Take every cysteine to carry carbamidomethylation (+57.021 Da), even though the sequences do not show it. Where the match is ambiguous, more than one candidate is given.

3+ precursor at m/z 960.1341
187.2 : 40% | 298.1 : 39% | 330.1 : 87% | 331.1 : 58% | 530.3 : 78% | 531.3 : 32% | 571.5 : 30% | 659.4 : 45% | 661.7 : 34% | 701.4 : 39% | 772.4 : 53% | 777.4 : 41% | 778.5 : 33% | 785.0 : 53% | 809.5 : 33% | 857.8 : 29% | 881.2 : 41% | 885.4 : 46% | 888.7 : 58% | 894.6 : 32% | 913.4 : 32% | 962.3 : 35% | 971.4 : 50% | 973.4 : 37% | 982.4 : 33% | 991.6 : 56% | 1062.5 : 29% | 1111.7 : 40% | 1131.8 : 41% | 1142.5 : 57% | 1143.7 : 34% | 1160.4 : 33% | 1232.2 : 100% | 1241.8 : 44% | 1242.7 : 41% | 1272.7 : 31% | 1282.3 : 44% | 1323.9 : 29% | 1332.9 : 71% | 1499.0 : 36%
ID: LTTTDNYEEELAKEVEQLLEPEER (99%)
Monoisotopic mass: 2877.3767 Da
Error: +1.3 ppm
Matched intensity: 41%
Marked peaks: 187.2 -> a2, 530.3 -> y4, 531.3 -> y4+i, 659.4 -> y5, 772.4 -> y6, 809.5 -> b7, 885.4 -> y7, 971.4 -> y16(2+), 1142.5 -> y9, 1143.7 -> y9+i, 1241.8 -> y10, 1242.7 -> y10+i, 1282.3 -> y21(2+), 1323.9 -> y22-H2O(2+), 1332.9 -> y22(2+), 1499.0 -> y12

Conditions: Taxon: Arabidopsis thaliana. Experimental condition: treatment: CLE45 peptide; material: roots; dose: 20 nM; time: 3 h treatment; extract: anti-GFP immunoprecipitate, gel lane 15-250 kDa. Proteolytic enzyme: trypsin. Data acquired on Orbitrap Fusion. Fragment masses are of low resolution, good to about 0.5 m/z.